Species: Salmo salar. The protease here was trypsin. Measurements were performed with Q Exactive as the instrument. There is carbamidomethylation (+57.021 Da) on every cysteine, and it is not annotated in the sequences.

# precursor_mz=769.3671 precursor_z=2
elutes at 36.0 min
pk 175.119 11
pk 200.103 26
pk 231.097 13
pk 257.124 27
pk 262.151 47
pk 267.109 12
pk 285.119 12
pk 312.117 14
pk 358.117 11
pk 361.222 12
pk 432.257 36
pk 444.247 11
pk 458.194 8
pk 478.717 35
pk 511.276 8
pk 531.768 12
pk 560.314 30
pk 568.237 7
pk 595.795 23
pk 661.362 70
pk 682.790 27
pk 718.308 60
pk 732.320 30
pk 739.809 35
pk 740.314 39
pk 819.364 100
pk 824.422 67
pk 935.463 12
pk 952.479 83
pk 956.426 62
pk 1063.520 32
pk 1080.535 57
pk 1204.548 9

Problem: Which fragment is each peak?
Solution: 175.119 y1, 262.151 y2, 361.222 y3, 432.257 y4, 560.314 y5, 661.362 y6, 824.422 y7, 952.479 y8, 1080.535 y9, 458.194 b4, 935.463 y8-NH3, 1063.520 y9-NH3, 531.768 y9-H2O++, 595.795 y10-H2O++, 312.117 b3-H2O, 568.237 b5-H2O, 231.097 a2, 200.103 internal-AQ, 257.124 internal-QQ

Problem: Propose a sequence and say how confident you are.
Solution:
1) EEAQQQYTQAVSR - very high